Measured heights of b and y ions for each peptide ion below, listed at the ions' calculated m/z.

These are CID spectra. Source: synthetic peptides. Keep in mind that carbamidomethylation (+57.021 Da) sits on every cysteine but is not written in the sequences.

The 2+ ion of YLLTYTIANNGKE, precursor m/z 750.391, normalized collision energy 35
```text
1352.721 : 6% b12
1336.711 : 4% y12
1224.626 : 49% b11
1223.627 : 55% y11
1167.604 : 7% b10
1110.543 : 73% y10
1053.562 : 9% b9
1009.495 : 62% y9
939.519 : 13% b8
868.482 : 22% b7
846.432 : 99% y8
755.397 : 5% b6
745.384 : 1% y7
676.864 : 8% b12++
668.859 : 21% y12++
654.350 : 23% b5
632.300 : 100% y6
612.317 : 21% y11++
561.263 : 62% y5
505.251 : 2% y9++
491.286 : 19% b4
447.220 : 17% y4
390.239 : 15% b3
373.196 : 1% y7++
333.177 : 11% y3
277.155 : 33% b2
276.155 : 5% y2
```

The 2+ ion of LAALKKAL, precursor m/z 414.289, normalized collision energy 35
```text
714.487 : 22% y7
696.477 : 11% b7
643.450 : 74% y6
625.440 : 19% b6
572.413 : 22% y5
497.345 : 3% b5
459.329 : 24% y4
369.250 : 7% b4
357.747 : 92% y7++
348.742 : 15% b7++
331.234 : 12% y3
322.229 : 100% y6++
313.223 : 4% b6++
286.710 : 2% y5++
256.166 : 17% b3
249.176 : 1% b5++
230.168 : 1% y4++
203.139 : 6% y2
185.128 : 36% b2
132.102 : 3% y1
```

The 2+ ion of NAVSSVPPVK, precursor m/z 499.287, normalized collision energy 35
```text
883.525 : 1% y9
851.462 : 12% b9
812.488 : 35% y8
752.394 : 1% b8
713.419 : 100% y7
655.341 : 1% b7
626.387 : 12% y6
558.288 : 22% b6
539.355 : 7% y5
459.220 : 2% b5
442.266 : 3% y9++
440.287 : 50% y4
406.747 : 3% y8++
372.188 : 8% b4
357.213 : 1% y7++
343.234 : 2% y3
285.156 : 48% b3
246.181 : 1% y2
186.087 : 13% b2
147.113 : 2% y1
```

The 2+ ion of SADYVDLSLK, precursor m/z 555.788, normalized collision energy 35
```text
1023.536 : 1% y9
964.462 : 2% b9
952.499 : 100% y8
851.378 : 4% b8
837.472 : 40% y7
764.346 : 11% b7
674.408 : 78% y6
651.262 : 5% b6
575.340 : 50% y5
536.235 : 24% b5
512.271 : 3% y9++
476.753 : 11% y8++
460.313 : 8% y4
437.167 : 21% b4
419.239 : 5% y7++
347.229 : 14% y3
288.174 : 1% y5++
274.103 : 24% b3
260.197 : 3% y2
159.076 : 3% b2
```

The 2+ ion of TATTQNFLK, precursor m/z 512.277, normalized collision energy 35
```text
922.499 : 1% y8
877.441 : 2% b8
851.462 : 23% y7
764.357 : 1% b7
750.414 : 7% y6
649.367 : 4% y5
617.289 : 1% b6
521.308 : 2% y4
503.246 : 100% b5
461.753 : 1% y8++
426.235 : 10% y7++
407.265 : 1% y3
375.711 : 1% y6++
325.187 : 1% y5++
274.140 : 1% b3
261.158 : 1% y4++
260.197 : 1% y2
173.092 : 4% b2
147.113 : 1% y1
```

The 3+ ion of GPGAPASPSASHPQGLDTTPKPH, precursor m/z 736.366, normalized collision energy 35
```text
1729.814 : 2% b19
1669.829 : 1% y16
1628.766 : 1% b18
1527.719 : 1% b17
1414.707 : 2% y13
1412.692 : 1% b16
1327.675 : 2% y12
1242.586 : 1% b14
1190.616 : 17% y11
1114.528 : 1% b13
1093.564 : 1% y10
1027.009 : 43% y21++
1017.475 : 22% b12
998.498 : 8% y20++
977.984 : 39% b21++
965.505 : 15% y9
914.453 : 30% y18++
913.937 : 1% b20++
908.484 : 1% y8
880.416 : 5% b11
878.934 : 75% y17++
865.411 : 7% b19++
835.418 : 100% y16++
795.400 : 8% y7
793.384 : 2% b10
786.892 : 3% y15++
764.363 : 18% b17++
722.347 : 1% b9
707.857 : 7% y13++
706.849 : 3% b16++
680.373 : 25% y6
664.341 : 4% y12++
635.315 : 2% b8
595.812 : 35% y11++
579.325 : 4% y5
557.767 : 3% b13++
538.262 : 13% b7
509.241 : 1% b12++
483.256 : 1% y9++
478.277 : 12% y4
451.230 : 9% b6
398.203 : 1% y7++
381.224 : 5% y3
380.193 : 2% b5
283.140 : 74% b4
253.130 : 9% y2
212.103 : 3% b3
```